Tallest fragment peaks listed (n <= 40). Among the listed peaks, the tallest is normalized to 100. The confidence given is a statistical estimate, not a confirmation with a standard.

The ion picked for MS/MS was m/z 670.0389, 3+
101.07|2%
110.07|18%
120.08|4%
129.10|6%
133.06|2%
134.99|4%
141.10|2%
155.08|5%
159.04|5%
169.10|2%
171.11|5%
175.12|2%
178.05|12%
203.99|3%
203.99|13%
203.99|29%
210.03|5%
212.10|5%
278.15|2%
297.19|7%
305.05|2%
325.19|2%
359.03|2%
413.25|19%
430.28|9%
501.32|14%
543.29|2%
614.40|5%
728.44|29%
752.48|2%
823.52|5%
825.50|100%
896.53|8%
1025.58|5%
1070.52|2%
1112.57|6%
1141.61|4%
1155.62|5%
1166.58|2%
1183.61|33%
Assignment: (carb)-DSDKRPSLGLAPGGLAVVGR
Confidence in the match: probable
Modifications: carbamylation on the N-terminus
Elemental formula: C85H146N28O28
Error: +4.3 ppm
Intensity explained: 66%
Source protein: Protein Wiz (WIZ, O95785)
Residues: 1474-1493
Protein's organism: Homo sapiens
Precursor neutral mass: 2007.095 Da
Explained peaks: 175.12 y1, 430.28 y4, 501.32 y5, 614.40 y6, 728.44 y8, 825.50 y9, 413.25 y9++, 896.53 y10, 159.04 b1, 1112.57 b10, 1183.61 b11, 1166.58 b11-NH3, 1155.62 a11, 141.10 int. AP-CO, 155.08 int. PG, 169.10 int. AP, 171.11 int. LG, 212.10 int. PGG, 325.19 int. PGGL

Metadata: Source species: Homo sapiens. Digest: trypsin. The spectra were recorded with HCD fragmentation.